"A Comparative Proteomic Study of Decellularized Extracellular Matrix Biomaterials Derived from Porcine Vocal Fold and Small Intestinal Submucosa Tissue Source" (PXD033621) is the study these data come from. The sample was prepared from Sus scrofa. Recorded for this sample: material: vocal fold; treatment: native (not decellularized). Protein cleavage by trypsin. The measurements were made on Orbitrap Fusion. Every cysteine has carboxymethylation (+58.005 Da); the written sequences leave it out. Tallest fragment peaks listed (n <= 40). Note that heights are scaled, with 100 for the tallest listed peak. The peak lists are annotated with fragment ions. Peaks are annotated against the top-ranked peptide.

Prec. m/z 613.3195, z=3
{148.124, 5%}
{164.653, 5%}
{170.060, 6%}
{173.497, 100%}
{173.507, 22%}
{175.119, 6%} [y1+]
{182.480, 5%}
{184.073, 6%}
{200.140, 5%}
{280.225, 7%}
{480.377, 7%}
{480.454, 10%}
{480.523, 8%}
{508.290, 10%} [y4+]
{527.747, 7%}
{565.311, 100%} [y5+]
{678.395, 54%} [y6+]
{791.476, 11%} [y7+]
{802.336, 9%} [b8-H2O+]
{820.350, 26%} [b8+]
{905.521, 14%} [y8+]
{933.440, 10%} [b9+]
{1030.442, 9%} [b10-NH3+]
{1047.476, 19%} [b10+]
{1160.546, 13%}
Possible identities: {"SPNASSEFLNLIGFVSR": "highly likely, 90%"}
PTMs: none; Molecular formula: C82H128N22O26; Theoretical neutral mass: 1836.9370 Da; Share of listed intensity explained: 57%; Cleavages seen: 7 of 16; Precursor neutral mass: 1836.937 Da